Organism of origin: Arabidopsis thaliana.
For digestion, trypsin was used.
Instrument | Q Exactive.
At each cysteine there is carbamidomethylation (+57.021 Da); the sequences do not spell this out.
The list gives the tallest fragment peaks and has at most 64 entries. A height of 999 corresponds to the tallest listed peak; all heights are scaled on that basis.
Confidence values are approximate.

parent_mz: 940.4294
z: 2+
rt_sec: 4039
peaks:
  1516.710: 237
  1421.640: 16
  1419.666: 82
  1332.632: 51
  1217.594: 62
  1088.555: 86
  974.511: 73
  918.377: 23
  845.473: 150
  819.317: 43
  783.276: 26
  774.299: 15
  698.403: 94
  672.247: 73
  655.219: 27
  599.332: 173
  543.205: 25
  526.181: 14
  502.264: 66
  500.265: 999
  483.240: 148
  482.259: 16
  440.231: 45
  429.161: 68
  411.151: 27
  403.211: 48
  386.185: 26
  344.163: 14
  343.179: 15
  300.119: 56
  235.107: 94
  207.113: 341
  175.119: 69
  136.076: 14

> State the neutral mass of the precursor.
That works out to 1878.844 Da: (m/z − 1.00728) × 2.

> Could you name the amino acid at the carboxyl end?
Arginine, i.e. R.

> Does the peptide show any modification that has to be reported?
The answer is no.

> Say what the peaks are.
175.119: y1, 207.113: a2, 235.107: b2, 300.119: internal PSD, 386.185: y3-NH3, 403.211: y3, 429.161: internal EPSD, 483.240: y4-NH3, 500.265: y4, 543.205: internal PSDEN, 599.332: y5, 672.247: internal PSDENE, 698.403: y6, 774.299: b7-H2O, 845.473: y7, 974.511: y8, 1088.555: y9, 1217.594: y10, 1332.632: y11, 1419.666: y12, 1516.710: y13

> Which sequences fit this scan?
SFEPSDENEFVVPPMR
Confidence: 0.99

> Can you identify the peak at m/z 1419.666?
Ion: y12. m/z: 1419.666. Corresponds to the last 12 residues (SDENEFVVPPMR), charge 1+.

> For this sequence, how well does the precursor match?
The error is -0.8 ppm relative to the theoretical m/z of 940.4302.

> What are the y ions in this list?
y1, y3, y4, y5, y6, y7, y8, y9, y10, y11, y12 and y13.